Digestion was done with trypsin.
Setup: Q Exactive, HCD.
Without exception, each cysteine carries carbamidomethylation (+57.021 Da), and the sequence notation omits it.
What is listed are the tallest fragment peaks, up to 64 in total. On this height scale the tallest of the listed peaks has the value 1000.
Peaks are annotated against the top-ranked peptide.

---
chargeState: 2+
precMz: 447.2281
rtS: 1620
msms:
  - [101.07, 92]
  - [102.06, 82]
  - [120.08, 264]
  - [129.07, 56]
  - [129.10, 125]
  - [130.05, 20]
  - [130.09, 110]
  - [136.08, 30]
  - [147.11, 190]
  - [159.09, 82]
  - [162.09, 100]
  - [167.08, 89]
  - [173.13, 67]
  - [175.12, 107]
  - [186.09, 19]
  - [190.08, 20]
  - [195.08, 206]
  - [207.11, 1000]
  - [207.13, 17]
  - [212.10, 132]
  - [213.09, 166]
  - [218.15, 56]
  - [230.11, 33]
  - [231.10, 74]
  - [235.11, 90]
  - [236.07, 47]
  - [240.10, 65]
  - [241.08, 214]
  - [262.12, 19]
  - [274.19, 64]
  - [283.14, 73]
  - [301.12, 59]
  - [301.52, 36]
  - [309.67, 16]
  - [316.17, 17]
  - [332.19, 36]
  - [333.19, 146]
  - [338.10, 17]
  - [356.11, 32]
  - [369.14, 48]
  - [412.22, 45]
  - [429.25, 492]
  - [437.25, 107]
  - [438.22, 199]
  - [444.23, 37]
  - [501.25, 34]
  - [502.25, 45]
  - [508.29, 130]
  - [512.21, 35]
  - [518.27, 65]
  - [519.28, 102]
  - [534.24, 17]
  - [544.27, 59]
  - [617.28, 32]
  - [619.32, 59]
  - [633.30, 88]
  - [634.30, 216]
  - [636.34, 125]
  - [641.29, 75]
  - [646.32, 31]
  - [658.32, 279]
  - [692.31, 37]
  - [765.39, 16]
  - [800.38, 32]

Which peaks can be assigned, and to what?
- 175.12: y1 +R
- 274.19: y2 +V
- 437.25: y3 +Y
- 508.29: y4 +A
- 636.34: y5 +Q
- 765.39: y6 +E
- 619.32: y5-NH3
- 240.10: b2-H2O
- 241.08: b2-NH3
- 369.14: b3-NH3
- 101.07: a1
- 230.11: a2
- 438.22: parent-H2O++
- 102.06: immonium E
- 136.08: immonium Y

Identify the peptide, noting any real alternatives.
1. QEQAYVR - very strong

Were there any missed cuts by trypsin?
None.

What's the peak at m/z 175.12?
m/z 175.12 represents y1, namely the last residue (R), charge 1+.

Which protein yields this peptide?
Coiled-coil-helix-coiled-coil-helix domain containing 3 (CHCHD3, A0A8V0XGC0, Gallus gallus), residues 87 to 93.

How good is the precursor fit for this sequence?
The m/z calculates to 447.2274, so the error is +1.5 ppm.